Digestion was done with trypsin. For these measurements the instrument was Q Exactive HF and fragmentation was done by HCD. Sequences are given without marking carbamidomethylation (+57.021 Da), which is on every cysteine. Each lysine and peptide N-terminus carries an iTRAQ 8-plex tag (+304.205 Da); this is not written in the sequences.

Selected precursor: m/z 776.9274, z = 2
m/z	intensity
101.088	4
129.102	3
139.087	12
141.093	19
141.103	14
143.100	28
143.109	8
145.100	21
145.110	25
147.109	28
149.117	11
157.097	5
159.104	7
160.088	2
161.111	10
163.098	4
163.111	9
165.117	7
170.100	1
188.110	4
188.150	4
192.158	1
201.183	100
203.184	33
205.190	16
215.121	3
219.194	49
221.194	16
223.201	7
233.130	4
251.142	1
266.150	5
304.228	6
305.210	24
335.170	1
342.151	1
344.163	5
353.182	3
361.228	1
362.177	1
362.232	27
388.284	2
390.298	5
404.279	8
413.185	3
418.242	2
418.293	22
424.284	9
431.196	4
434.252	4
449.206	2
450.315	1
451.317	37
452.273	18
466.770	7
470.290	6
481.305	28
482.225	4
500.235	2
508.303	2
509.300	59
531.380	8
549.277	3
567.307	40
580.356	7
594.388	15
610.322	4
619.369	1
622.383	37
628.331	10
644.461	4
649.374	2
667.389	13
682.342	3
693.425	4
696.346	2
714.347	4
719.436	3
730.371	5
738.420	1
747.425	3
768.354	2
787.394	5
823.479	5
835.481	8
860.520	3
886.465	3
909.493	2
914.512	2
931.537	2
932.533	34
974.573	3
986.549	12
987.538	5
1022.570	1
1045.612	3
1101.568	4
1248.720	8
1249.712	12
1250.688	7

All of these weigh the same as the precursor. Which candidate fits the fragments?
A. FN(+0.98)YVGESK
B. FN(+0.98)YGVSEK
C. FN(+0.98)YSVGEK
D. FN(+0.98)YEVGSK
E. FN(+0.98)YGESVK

Selected: B, FN(+0.98)YGVSEK.

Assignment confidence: near certain
Assigned peaks: 305.210 -> tag ion, 424.284 -> a1, 451.317 -> y1, 452.273 -> b1, 567.307 -> b2, 580.356 -> y2, 649.374 -> y3-H2O, 667.389 -> y3, 730.371 -> b3, 787.394 -> b4, 823.479 -> y5, 886.465 -> b5, 986.549 -> y6, 1101.568 -> y7